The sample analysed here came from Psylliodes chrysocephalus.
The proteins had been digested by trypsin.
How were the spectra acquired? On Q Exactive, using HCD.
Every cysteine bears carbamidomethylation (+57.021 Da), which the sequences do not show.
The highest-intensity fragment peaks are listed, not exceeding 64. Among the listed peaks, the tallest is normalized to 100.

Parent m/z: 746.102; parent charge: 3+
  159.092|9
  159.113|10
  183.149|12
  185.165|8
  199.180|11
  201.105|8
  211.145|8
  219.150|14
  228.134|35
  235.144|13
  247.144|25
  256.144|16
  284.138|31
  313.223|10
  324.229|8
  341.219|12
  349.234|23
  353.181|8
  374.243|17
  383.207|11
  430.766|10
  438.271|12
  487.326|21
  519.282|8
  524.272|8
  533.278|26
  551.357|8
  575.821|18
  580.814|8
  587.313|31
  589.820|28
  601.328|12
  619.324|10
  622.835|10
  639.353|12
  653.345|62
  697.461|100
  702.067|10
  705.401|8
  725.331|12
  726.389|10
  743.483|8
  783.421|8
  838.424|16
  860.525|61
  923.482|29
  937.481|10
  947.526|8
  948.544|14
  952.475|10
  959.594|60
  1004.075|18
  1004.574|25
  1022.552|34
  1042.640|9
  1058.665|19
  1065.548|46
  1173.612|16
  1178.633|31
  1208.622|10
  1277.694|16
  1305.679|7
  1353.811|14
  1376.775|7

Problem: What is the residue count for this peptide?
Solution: 21 residues.

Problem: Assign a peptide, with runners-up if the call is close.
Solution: {"GGLITFHGPGQLVVYPILNLK": 0.99}

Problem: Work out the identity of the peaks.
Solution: 183.149 [internal PI-CO] | 211.145 [internal PI] | 228.134 [b3] | 313.223 [a4] | 324.229 [internal PIL] | 341.219 [b4] | 349.234 [y6++] | 374.243 [y3] | 383.207 [b8-H2O++] | 430.766 [y7++] | 438.271 [internal PILN] | 487.326 [y4] | 524.272 [b11-H2O++] | 533.278 [b11++] | 551.357 [internal PILNL] | 580.814 [b12-H2O++] | 589.820 [b12++] | 639.353 [b13++] | 697.461 [y6] | 726.389 [b7] | 783.421 [b8] | 860.525 [y7] | 937.481 [b10] | 948.544 [y17++] | 959.594 [y8] | 1058.665 [y9] | 1065.548 [b11] | 1178.633 [b12] | 1277.694 [b13] | 1376.775 [b14]

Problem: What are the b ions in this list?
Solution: b3, b4, b7, b8, b10, b11, b12, b13 and b14.

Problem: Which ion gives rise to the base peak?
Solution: m/z: 697.461 | Ion: y6 | Description: the last 6 residues (PILNLK), charge 1+

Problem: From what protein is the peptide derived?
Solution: Octanoyl-[acyl-carrier-protein]:protein N-octanoyltransferase LIPT2, mitochondrial (PSYICH_LOCUS10323, A0A9P0D309), residues 78 to 98.

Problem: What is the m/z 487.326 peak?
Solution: m/z: 487.326 | Ion: y4 | Description: the last 4 residues (LNLK), charge 1+